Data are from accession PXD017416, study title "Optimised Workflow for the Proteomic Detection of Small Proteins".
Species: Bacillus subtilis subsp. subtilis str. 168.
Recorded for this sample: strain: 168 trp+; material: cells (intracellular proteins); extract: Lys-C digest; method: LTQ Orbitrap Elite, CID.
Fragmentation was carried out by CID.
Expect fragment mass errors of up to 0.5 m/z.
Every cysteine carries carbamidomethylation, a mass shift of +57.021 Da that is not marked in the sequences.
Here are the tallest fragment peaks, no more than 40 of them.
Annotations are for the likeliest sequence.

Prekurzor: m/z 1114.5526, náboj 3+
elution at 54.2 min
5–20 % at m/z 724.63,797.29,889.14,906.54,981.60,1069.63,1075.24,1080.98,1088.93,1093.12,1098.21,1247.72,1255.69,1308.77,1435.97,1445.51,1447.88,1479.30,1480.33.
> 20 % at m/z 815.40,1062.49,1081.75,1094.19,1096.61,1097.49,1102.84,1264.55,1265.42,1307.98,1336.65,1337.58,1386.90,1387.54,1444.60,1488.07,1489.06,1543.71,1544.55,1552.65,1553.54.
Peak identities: 906.54: y7, 1247.72: y10, 1447.88: y12, 724.63: y12(2+), 889.14: y15(2+), 1264.55: y22(2+), 1307.98: y23(2+), 1336.65: y24(2+), 1386.90: y25(2+), 1444.60: y26(2+), 1488.07: y27(2+), 1552.65: y28(2+), 1080.98: y29(3+), 815.40: b8, 1543.71: b28(2+), 797.29: b8-H2O
Peptide call: THESDTGSPEVQIAILTDSINNLNEHLRTH
Chance of being right: 90%
Modifications: none
Formula: C140H225N43O52
Theoretical neutral mass: 3340.6284 Da
Error: +2.3 ppm
Cleavages seen: 13 of 29
Source protein: Small ribosomal subunit protein uS15 (rpsO, P21473)
Residues: 17-46
Taxon: Bacillus subtilis
Specificity: one end was not made by the enzyme
Order not fixed by the main ion series: P9-I15, L16-D18, S19-I20, N21-L23, N24-R28, T29-H30